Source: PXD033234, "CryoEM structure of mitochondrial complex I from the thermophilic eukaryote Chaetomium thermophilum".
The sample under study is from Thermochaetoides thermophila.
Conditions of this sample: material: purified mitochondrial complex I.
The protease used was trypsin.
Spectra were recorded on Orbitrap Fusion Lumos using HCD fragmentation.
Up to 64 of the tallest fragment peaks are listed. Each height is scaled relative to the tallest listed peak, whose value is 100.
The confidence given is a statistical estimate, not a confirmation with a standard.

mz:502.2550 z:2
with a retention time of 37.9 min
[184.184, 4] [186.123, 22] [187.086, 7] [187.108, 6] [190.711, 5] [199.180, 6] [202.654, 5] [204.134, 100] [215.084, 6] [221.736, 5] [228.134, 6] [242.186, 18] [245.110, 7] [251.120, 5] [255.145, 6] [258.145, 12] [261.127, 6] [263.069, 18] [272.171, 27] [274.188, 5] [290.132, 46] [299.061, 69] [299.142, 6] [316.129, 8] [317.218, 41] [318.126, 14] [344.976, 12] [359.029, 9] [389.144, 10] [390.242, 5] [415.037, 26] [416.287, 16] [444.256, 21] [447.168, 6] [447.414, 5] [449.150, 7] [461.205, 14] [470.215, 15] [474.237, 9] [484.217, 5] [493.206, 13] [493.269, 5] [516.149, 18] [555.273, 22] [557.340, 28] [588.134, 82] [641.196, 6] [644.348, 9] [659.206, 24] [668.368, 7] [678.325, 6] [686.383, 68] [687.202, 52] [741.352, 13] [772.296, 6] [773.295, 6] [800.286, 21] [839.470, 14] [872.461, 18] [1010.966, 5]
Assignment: MWELTAPR
Conf.: 99%
Modified residues: none
Chemical formula: C45H70N12O12S
Theoretical neutral mass: 1002.4957 Da
Precursor mass error: -0.2 ppm
Intensity explained: 23%
Cleavages seen: 5 of 7
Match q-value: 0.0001
Source protein: Putative transcriptional repressor protein (CTHT_0070220, G0SHJ3)
Organism: Chaetomium thermophilum
Observed mass: 1002.495 Da
Peak labels: 255.145 is y2-NH3, 272.171 is y2, 290.132 is a2, 318.126 is b2, 444.256 is y4, 447.168 is b3, 557.340 is y5, 668.368 is y6-H2O, 686.383 is y6, 872.461 is y7